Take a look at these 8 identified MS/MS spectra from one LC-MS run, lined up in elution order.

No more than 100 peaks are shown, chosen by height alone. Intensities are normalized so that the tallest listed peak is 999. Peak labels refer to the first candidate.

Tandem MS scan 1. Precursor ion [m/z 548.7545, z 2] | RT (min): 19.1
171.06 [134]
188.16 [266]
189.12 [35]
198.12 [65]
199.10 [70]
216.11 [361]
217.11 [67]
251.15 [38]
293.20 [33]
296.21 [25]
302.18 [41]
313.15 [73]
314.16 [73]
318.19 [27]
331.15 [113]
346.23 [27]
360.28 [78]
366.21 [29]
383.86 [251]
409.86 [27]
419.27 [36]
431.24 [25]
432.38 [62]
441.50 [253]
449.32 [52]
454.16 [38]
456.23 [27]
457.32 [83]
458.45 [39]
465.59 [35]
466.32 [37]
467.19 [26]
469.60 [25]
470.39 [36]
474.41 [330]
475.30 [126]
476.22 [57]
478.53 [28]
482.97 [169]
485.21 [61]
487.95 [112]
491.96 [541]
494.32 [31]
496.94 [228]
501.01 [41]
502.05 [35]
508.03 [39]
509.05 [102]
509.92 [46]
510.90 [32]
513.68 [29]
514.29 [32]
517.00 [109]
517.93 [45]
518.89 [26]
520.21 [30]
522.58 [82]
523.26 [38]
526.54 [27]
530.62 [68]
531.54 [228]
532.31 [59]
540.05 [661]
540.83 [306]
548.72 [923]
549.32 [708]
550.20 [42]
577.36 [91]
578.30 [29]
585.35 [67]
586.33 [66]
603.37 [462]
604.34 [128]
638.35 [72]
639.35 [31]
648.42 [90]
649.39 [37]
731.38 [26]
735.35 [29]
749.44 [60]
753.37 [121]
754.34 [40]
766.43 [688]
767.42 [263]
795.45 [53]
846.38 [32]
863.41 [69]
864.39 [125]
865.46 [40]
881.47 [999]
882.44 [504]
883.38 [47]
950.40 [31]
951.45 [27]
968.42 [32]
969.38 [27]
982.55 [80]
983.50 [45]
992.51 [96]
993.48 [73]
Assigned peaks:
m/z 188.16: a2+
m/z 198.12: b2-H2O+
m/z 199.10: b2-NH3+
m/z 216.11: b2+
m/z 313.15: b3-H2O+
m/z 314.16: b3-NH3+
m/z 331.15: b3+
m/z 360.28: y3+
m/z 383.86: y6++
m/z 441.50: y7++
m/z 457.32: y4-NH3+
m/z 474.41: y4+
m/z 475.30: y4+ isotope
m/z 482.97: y8-H2O++
m/z 491.96: y8++
m/z 494.32: b4+
m/z 540.05: prec-H2O++
m/z 585.35: y5-H2O+
m/z 603.37: y5+
m/z 604.34: y5+ isotope
m/z 749.44: y6-NH3+
m/z 766.43: y6+
m/z 767.42: y6+ isotope
m/z 863.41: y7-H2O+
m/z 864.39: y7-NH3+
m/z 865.46: y7-NH3+ isotope
m/z 881.47: y7+
m/z 882.44: y7+ isotope
m/z 950.40: b8+
m/z 982.55: y8+
m/z 983.50: y8+ isotope
Candidates, best first:
1) NTDYENGRK	99%

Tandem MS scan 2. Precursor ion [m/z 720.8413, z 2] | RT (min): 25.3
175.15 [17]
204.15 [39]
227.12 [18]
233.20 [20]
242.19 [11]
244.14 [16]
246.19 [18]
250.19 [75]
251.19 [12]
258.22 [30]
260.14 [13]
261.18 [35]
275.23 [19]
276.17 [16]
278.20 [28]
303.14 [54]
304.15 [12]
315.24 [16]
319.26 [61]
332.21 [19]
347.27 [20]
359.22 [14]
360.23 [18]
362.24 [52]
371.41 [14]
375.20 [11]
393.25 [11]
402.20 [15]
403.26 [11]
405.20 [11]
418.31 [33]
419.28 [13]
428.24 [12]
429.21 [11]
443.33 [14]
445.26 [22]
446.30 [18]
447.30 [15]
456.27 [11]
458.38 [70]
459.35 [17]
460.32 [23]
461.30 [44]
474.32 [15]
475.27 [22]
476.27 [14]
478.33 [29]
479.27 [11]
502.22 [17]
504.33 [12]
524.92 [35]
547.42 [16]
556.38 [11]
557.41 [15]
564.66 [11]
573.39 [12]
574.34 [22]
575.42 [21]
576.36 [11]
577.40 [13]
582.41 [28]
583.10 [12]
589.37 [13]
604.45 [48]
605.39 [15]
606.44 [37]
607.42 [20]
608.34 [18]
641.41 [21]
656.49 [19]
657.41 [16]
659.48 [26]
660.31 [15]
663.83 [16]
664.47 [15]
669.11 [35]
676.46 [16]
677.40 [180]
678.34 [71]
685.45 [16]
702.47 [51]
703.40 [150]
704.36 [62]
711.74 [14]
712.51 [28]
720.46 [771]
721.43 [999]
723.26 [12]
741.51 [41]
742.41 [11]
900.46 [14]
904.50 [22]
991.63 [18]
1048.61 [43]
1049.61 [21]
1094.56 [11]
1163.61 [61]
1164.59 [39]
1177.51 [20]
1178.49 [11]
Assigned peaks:
m/z 246.19: y2+
m/z 250.19: a2+
m/z 260.14: b2-H2O+
m/z 261.18: b2-NH3+
m/z 278.20: b2+
m/z 303.14: y6++
m/z 347.27: y3+
m/z 371.41: y7++
m/z 375.20: b3-H2O+
m/z 393.25: b3+
m/z 428.24: y4-H2O+
m/z 524.92: y10++
m/z 547.42: y5+
m/z 582.41: y11++
m/z 604.45: y6+
m/z 605.39: y6+ isotope
m/z 663.83: y12++
m/z 741.51: y7+
m/z 742.41: y7+ isotope
m/z 904.50: y8+
m/z 991.63: y9+
m/z 1048.61: y10+
m/z 1049.61: y10+ isotope
m/z 1094.56: b10+
m/z 1163.61: y11+
m/z 1164.59: y11+ isotope
m/z 1177.51: b11-H2O+
Candidates, best first:
1) NYDGSYHGTVTVK	99%

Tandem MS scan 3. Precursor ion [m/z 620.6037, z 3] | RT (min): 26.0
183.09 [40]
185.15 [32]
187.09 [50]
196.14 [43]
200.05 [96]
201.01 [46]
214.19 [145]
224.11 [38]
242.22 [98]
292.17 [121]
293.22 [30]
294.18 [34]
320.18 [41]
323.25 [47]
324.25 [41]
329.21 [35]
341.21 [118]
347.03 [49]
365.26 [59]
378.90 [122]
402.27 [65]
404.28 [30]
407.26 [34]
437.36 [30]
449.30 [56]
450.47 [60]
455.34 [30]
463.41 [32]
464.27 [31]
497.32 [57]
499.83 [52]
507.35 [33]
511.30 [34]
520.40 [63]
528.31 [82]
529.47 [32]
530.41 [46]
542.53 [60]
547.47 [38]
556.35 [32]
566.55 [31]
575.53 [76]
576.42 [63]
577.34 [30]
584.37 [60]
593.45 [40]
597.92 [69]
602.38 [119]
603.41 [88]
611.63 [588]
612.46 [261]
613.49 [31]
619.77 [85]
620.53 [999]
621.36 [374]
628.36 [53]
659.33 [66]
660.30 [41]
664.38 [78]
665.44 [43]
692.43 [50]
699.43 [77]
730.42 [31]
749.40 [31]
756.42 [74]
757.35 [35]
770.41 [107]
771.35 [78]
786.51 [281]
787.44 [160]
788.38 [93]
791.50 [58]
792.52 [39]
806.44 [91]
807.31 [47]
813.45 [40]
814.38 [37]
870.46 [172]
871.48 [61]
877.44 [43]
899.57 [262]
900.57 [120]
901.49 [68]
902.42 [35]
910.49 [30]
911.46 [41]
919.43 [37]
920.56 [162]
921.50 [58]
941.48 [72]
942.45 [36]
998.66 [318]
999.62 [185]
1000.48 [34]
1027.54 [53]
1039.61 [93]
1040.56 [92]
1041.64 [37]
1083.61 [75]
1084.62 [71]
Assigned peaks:
m/z 294.18: y2+
m/z 365.26: y3+
m/z 378.90: y6++
m/z 455.34: b4-H2O+
m/z 511.30: y4-NH3+
m/z 528.31: y4+
m/z 529.47: y4+ isotope
m/z 584.37: b5-H2O+
m/z 602.38: b5+
m/z 756.42: y6+
m/z 757.35: y6+ isotope
m/z 770.41: b7-H2O+
m/z 813.45: y7+
m/z 870.46: y8+
m/z 871.48: y8+ isotope
m/z 919.43: b8+
m/z 941.48: y9+
m/z 942.45: y9+ isotope
Candidates, best first:
1) ETNKEGEMAGGPMYAM[Oxidation]K	98%

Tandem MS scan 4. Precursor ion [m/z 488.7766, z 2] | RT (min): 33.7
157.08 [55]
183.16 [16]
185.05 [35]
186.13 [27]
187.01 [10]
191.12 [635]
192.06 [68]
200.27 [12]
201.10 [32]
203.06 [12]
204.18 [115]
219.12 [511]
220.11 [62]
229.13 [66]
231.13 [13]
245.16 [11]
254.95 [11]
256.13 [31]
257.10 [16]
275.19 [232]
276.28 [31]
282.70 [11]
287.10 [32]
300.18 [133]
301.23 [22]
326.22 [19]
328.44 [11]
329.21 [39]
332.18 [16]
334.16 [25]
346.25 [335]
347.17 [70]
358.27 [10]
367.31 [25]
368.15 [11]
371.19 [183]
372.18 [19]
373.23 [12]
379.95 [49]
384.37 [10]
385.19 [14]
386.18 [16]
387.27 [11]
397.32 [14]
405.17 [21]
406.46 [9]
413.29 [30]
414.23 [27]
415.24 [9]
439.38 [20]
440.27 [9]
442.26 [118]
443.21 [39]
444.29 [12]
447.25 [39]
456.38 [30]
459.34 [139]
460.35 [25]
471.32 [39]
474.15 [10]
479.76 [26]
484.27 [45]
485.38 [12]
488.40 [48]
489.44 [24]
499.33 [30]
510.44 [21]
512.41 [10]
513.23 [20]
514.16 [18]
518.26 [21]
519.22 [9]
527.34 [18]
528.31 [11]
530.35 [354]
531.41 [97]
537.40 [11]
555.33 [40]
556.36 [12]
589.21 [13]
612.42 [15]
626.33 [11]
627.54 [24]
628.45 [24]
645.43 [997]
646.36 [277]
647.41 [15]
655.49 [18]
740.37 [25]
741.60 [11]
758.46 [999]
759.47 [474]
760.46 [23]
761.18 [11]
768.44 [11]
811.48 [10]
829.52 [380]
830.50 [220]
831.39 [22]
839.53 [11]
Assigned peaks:
m/z 191.12: a2+
m/z 201.10: b2-H2O+
m/z 204.18: y2+
m/z 219.12: b2+
m/z 275.19: y3+
m/z 329.21: y4-NH3+
m/z 346.25: y4+
m/z 442.26: y5-NH3+
m/z 443.21: y5-NH3+ isotope
m/z 447.25: b4+
m/z 459.34: y5+
m/z 460.35: y5+ isotope
m/z 518.26: b5+
m/z 519.22: b5+ isotope
m/z 530.35: y6+
m/z 531.41: y6+ isotope
m/z 628.45: y7-NH3+
m/z 645.43: y7+
m/z 646.36: y7+ isotope
m/z 740.37: y8-H2O+
m/z 758.46: y8+
m/z 759.47: y8+ isotope
m/z 829.52: y9+
m/z 830.50: b9+
m/z 831.39: b9+ isotope
Candidates, best first:
1) FAIDAIAAGK	99%

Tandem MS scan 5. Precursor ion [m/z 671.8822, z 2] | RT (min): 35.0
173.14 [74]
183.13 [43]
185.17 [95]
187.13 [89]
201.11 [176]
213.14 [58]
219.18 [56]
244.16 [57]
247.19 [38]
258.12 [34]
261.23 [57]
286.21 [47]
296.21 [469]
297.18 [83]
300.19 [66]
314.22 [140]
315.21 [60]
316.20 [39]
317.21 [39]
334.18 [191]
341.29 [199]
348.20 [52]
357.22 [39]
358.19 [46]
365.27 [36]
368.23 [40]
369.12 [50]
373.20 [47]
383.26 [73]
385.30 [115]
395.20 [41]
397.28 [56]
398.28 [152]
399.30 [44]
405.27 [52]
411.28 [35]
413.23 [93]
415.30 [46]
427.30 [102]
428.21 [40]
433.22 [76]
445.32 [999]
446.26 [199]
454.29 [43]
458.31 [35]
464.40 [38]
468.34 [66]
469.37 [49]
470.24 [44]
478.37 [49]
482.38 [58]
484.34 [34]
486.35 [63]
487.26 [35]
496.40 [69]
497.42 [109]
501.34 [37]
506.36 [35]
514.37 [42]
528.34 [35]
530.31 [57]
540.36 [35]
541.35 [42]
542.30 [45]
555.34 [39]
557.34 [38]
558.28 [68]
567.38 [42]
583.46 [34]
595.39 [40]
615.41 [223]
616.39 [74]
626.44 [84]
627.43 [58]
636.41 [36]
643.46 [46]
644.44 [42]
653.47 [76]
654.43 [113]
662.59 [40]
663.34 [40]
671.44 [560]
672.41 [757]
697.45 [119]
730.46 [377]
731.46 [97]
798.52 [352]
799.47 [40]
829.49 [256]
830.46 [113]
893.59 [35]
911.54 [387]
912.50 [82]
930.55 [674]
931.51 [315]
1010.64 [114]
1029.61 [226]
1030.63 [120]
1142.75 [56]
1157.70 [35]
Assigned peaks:
m/z 173.14: a2+
m/z 183.13: b2-H2O+
m/z 187.13: y2-NH3+
m/z 201.11: b2+
m/z 244.16: y3-NH3+
m/z 261.23: y3+
m/z 286.21: a3+
m/z 296.21: b3-H2O+
m/z 314.22: b3+
m/z 348.20: y4+
m/z 385.30: a4+
m/z 413.23: b4+
m/z 427.30: y5-H2O+
m/z 445.32: y5+
m/z 446.26: y5+ isotope
m/z 486.35: a5+
m/z 496.40: b5-H2O+
m/z 514.37: b5+
m/z 540.36: y6-H2O+
m/z 541.35: y6-NH3+
m/z 558.28: y6+
m/z 595.39: b6-H2O+
m/z 615.41: y7+
m/z 616.39: y7+ isotope
m/z 730.46: y8+
m/z 731.46: y8+ isotope
m/z 829.49: y9+
m/z 830.46: y9+ isotope
m/z 930.55: y10+
m/z 931.51: y10+ isotope
m/z 1029.61: y11+
m/z 1030.63: y11+ isotope
m/z 1142.75: y12+
Candidates, best first:
1) LSLVTVDGIPSGGK	99%

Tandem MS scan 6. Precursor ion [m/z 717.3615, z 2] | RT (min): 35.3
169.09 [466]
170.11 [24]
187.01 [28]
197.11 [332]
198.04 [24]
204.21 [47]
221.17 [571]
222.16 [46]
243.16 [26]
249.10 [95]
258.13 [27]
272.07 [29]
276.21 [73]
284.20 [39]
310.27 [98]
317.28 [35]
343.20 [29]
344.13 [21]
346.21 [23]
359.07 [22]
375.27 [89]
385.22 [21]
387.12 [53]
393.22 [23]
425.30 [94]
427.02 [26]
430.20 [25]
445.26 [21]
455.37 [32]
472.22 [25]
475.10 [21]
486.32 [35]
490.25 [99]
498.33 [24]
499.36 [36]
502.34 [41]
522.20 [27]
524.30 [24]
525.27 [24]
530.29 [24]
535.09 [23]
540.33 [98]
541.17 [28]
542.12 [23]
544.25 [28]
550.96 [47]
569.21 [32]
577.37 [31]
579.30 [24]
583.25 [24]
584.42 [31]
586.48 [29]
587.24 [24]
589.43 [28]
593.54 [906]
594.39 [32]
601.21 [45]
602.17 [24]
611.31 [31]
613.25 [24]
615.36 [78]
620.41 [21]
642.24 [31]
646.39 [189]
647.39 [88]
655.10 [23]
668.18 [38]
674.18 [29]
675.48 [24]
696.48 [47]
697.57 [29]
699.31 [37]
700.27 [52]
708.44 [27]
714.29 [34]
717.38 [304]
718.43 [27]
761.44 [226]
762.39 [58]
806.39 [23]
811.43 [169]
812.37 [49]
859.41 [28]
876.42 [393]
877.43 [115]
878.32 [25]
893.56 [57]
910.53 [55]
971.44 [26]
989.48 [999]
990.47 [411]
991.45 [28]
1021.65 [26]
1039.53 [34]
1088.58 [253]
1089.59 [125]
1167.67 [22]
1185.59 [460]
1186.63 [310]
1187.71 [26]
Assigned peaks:
m/z 221.17: a2+
m/z 249.10: b2+
m/z 258.13: y2-H2O+
m/z 276.21: y2+
m/z 346.21: b3+
m/z 375.27: y3+
m/z 445.26: b4+
m/z 472.22: y4-H2O+
m/z 490.25: y4+
m/z 540.33: b5-H2O+
m/z 541.17: b5-H2O+ isotope
m/z 589.43: y5+
m/z 593.54: y11++
m/z 646.39: y6+
m/z 647.39: y6+ isotope
m/z 761.44: y7+
m/z 762.39: y7+ isotope
m/z 859.41: y8-NH3+
m/z 876.42: y8+
m/z 877.43: y8+ isotope
m/z 989.48: y9+
m/z 990.47: y9+ isotope
m/z 1088.58: y10+
m/z 1089.59: y10+ isotope
m/z 1167.67: y11-H2O+
m/z 1185.59: y11+
m/z 1186.63: y11+ isotope
Candidates, best first:
1) TFPVLDDGVDVEK	99%

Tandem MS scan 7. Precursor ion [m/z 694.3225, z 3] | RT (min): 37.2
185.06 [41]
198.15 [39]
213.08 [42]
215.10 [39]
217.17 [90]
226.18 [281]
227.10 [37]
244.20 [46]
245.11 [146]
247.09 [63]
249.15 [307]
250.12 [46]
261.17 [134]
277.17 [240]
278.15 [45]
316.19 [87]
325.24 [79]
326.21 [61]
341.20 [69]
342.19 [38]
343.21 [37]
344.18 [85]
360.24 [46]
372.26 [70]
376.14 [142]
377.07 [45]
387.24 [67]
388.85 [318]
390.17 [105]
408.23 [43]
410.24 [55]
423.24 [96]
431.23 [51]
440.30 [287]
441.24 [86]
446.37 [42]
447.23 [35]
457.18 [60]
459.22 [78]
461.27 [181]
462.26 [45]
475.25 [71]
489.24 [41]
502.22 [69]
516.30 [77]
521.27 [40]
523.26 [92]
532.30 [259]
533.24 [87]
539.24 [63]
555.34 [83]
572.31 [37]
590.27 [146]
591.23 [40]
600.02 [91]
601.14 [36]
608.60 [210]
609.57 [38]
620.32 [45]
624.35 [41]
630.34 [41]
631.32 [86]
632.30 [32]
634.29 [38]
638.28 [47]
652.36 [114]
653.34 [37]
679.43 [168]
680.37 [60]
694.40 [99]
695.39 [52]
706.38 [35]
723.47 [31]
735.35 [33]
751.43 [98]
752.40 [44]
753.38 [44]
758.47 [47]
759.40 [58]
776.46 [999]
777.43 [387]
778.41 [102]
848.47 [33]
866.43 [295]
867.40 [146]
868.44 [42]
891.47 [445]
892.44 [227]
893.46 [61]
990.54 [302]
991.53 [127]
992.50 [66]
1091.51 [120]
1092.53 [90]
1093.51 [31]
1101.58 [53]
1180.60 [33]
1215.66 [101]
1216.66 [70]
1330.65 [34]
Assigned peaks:
m/z 244.20: y2-NH3+
m/z 249.15: a2+
m/z 261.17: y2+
m/z 277.17: b2+
m/z 372.26: y3-H2O+
m/z 388.85: y7++
m/z 390.17: y3+
m/z 408.23: b3+
m/z 461.27: y4+
m/z 462.26: y4+ isotope
m/z 523.26: b4+
m/z 532.30: y5+
m/z 533.24: y5+ isotope
m/z 608.60: y11++
m/z 624.35: a5+
m/z 634.29: b5-H2O+
m/z 652.36: b5+
m/z 679.43: y6+
m/z 680.37: y6+ isotope
m/z 751.43: b6+
m/z 752.40: b6+ isotope
m/z 758.47: y7-H2O+
m/z 759.40: y7-NH3+
m/z 776.46: y7+
m/z 777.43: y7+ isotope
m/z 848.47: b7-H2O+
m/z 866.43: b7+
m/z 867.40: b7+ isotope
m/z 891.47: y8+
m/z 892.44: y8+ isotope
m/z 990.54: y9+
m/z 991.53: y9+ isotope
m/z 1091.51: b9+
m/z 1092.53: b9+ isotope
m/z 1101.58: y10-NH3+
m/z 1215.66: y11+
m/z 1216.66: y11+ isotope
m/z 1330.65: y12+
Candidates, best first:
1) LYMDEVDPQVDPFAAENK	99%

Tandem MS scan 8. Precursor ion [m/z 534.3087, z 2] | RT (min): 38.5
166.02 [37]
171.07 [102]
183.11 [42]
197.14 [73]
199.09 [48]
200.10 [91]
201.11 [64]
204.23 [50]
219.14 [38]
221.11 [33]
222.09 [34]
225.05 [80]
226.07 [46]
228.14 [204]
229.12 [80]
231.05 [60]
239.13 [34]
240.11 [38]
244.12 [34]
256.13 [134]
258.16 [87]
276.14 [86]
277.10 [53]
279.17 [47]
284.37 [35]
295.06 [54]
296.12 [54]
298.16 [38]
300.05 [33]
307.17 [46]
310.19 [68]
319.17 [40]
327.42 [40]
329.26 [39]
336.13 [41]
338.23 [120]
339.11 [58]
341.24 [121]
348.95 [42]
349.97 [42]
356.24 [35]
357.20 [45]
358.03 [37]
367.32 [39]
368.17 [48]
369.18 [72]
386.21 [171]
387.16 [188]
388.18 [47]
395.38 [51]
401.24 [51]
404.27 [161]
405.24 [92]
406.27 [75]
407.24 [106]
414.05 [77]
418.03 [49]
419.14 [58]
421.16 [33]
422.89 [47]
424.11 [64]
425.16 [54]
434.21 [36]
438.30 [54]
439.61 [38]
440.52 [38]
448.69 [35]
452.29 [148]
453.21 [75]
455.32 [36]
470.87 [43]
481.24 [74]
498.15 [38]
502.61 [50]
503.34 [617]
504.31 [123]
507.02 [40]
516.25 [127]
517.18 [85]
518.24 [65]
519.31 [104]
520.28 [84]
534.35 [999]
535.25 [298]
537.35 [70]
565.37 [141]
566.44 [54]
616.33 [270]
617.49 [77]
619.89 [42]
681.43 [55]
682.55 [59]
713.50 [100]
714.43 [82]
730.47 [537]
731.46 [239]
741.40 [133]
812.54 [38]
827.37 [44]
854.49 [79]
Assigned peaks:
m/z 197.14: a2+
m/z 225.05: b2+
m/z 258.16: y2-H2O+
m/z 276.14: y2+
m/z 310.19: a3+
m/z 338.23: b3+
m/z 386.21: y3-H2O+
m/z 404.27: y3+
m/z 434.21: b4-H2O+
m/z 452.29: b4+
m/z 503.34: y4+
m/z 504.31: y4+ isotope
m/z 565.37: b5+
m/z 566.44: b5+ isotope
m/z 616.33: y5+
m/z 617.49: y5+ isotope
m/z 730.47: y6+
m/z 731.46: y6+ isotope
Candidates, best first:
1) [Gln->pyro-Glu]-QLINIVQEK	99%

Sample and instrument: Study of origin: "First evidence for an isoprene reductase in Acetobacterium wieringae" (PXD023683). Protein digestion was performed with trypsin. Acquisition details: instrument Orbitrap Fusion Lumos, fragmentation HCD. MS2 resolution: low (0.5 m/z tolerance).